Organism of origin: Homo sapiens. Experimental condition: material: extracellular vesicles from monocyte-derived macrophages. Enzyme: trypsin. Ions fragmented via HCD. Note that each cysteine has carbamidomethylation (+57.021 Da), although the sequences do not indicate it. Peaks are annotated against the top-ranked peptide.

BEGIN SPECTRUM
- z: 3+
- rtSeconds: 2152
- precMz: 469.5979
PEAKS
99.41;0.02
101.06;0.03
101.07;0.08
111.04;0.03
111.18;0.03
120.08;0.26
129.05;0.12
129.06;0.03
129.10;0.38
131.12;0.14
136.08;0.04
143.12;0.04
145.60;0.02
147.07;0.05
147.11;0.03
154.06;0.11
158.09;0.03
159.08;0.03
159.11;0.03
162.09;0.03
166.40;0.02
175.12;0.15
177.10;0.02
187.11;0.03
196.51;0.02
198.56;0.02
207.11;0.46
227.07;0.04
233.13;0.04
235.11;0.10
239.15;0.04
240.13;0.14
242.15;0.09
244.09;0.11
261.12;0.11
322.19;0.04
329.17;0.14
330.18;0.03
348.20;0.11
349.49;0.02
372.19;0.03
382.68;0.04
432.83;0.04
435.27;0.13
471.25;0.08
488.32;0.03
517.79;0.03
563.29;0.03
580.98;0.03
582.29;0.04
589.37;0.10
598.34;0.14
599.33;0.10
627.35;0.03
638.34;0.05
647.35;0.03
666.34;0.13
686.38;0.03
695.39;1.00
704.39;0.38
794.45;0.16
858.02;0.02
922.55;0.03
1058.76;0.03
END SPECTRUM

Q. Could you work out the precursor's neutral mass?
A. M = (m/z − 1.00728) × 3 = 1405.772 Da.

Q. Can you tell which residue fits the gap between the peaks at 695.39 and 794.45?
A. A residue mass of 99.07, that of valine (V), matches the observed gap of 99.06.

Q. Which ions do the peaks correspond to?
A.
y5	695.39
imm(F)	120.08
y6	794.45
y1	175.12
y4	598.34
y3	435.27
y5 2+	348.20
b2	242.15
imm(Q)	101.07
internal DQKV	471.25
y10-H2O 2+	638.34
imm(Y)	136.08
y2	322.19
internal DQK	372.19
y1-NH3	158.09
y10 2+	647.35
y7	922.55

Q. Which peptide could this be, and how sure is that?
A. IQDQKVPYIFR
Confidence in the match: 99%

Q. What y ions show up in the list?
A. y1, y2, y3, y4, y5, y6, y7 and y10.

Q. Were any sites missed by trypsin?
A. Missed cleavage count: 1; located after K5.

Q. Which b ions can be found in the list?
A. b2.

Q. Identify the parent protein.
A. Chitotriosidase-1 (CHIT1, Q13231), residues 317 to 327.